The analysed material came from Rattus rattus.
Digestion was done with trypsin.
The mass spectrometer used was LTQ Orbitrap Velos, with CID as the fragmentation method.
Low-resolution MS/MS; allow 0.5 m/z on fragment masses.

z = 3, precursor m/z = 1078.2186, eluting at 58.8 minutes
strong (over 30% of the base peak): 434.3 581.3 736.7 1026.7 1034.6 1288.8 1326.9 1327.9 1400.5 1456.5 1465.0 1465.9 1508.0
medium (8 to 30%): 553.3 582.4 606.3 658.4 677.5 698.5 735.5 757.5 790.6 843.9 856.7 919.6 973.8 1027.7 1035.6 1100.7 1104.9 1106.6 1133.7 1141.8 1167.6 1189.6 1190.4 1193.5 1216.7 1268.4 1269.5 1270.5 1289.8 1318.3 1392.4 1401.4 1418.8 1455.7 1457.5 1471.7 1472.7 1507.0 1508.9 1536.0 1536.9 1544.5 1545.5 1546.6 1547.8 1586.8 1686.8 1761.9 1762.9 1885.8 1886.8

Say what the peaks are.
  434.3 b1
  553.3 a2
  581.3 b2
  582.4 b2 13C
  698.5 y3
  735.5 b4
  736.7 y10^2
  843.9 y12^2
  919.6 b6
  1034.6 b7
  1035.6 b7 13C
  1133.7 b8
  1190.4 b19^2
  1193.5 y19^2 or y8-17
  1216.7 b9-18
  1268.4 b21^2
  1326.9 y22^2
  1400.5 y23^2
  1418.8 b11
  1471.7 y10
  1472.7 y10 13C
  1586.8 y11
  1761.9 b14
  1762.9 b14 13C
  1885.8 y14

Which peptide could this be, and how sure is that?
(itraq8)-EFPGLADVTIAEVDC(cam)TAERGVC(cam)SK(itraq8)
How sure: near certain

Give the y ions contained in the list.
y3, y10, y11, y12, y14, y22 and y23.